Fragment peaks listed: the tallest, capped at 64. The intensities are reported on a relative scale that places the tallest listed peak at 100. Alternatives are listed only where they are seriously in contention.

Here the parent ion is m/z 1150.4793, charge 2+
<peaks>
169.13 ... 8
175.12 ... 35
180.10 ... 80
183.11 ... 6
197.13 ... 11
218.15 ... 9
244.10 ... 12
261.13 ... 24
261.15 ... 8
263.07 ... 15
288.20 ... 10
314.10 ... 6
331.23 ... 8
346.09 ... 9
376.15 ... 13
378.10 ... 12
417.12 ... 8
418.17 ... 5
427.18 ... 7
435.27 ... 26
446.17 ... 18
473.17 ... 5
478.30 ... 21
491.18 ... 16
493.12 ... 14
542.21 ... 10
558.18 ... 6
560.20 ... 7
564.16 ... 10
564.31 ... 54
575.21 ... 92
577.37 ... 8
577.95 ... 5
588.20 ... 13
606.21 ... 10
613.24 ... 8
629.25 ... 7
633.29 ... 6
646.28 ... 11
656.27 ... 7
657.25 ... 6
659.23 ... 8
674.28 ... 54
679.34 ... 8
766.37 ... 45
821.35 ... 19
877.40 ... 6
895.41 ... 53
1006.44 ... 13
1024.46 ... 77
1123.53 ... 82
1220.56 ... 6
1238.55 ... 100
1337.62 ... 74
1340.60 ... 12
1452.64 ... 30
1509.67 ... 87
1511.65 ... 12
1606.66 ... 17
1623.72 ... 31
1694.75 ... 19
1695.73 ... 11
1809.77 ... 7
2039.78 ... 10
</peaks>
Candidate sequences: {"LM[Oxidation]DDDANGDVDVEESDEFLR": "99%"}
Modified residues: oxidation on M2; Chemical formula: C93H142N24O42S; Cleavages seen: 18 of 19; From protein: Stromal interaction molecule 1 (STIM1, Q13586); Residues: 74-93; Observed mass: 2298.944 Da; Residues the ladder does not order: L1-M2
Matched peaks: [(175.12, "y1"), (197.13, "b2-CH4SO"), (261.13, "b2"), (263.07, "internal M[Oxidation]D"), (288.20, "y2"), (346.09, "internal DDD"), (376.15, "b3"), (378.10, "internal M[Oxidation]DD"), (417.12, "internal DDDA"), (427.18, "b4-CH4SO"), (435.27, "y3"), (473.17, "b4-H2O"), (491.18, "b4"), (493.12, "internal M[Oxidation]DDD"), (542.21, "b5-CH4SO"), (564.31, "y4"), (588.20, "b5-H2O"), (606.21, "b5"), (613.24, "b6-CH4SO"), (659.23, "b6-H2O"), (679.34, "y5"), (766.37, "y6"), (877.40, "y7-H2O"), (895.41, "y7"), (1006.44, "y8-H2O"), (1024.46, "y8"), (1123.53, "y9"), (1238.55, "y10"), (1337.62, "y11"), (1452.64, "y12"), (1509.67, "y13"), (1623.72, "y14"), (1694.75, "y15"), (1809.77, "y16")]

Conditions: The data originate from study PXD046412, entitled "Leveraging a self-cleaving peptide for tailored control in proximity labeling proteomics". Material from Homo sapiens was analysed. Recorded for this sample: material: cells; extract: streptavidin pull-down of biotinylated proteins. The proteins had been digested by trypsin. Spectra were acquired on Q Exactive HF. Charge deconvolution was applied to those fragments whose charge was readable.